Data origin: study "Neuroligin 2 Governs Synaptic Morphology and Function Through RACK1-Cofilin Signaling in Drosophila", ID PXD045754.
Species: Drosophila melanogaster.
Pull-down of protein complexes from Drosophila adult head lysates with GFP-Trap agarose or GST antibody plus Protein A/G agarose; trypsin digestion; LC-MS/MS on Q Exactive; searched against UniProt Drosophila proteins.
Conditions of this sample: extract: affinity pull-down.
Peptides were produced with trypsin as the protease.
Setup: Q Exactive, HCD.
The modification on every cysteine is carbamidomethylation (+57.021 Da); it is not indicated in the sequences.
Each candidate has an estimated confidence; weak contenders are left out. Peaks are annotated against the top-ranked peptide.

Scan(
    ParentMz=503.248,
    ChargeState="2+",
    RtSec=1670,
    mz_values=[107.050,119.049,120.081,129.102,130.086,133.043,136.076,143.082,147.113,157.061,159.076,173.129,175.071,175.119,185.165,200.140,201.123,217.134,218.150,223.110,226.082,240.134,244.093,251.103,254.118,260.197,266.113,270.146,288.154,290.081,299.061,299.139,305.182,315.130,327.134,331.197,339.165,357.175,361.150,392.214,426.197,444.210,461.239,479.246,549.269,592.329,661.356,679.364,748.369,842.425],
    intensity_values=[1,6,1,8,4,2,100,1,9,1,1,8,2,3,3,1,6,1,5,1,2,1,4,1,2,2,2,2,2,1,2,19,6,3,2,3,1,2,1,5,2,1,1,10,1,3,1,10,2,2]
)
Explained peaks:
147.113 → y1
218.150 → y2
305.182 → y3
392.214 → y4
479.246 → y5
592.329 → y6
679.364 → y7
842.425 → y8
327.134 → b2
129.102 → y1-H2O
130.086 → y1-NH3
200.140 → y2-H2O
201.123 → y2-NH3
288.154 → y3-NH3
461.239 → y5-H2O
661.356 → y7-H2O
299.139 → a2
157.061 → int SS-H2O
159.076 → int SA
175.071 → int SS
223.110 → int YS-CO
251.103 → int YS
136.076 → immonium Y
Leading candidate: YYSISSSAK, 99%
Modified residues: none; Formula: C45H68N10O16; Explained intensity: 77%; Bonds covered: 8 of 8; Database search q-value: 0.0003; Measured neutral mass: 1004.481 Da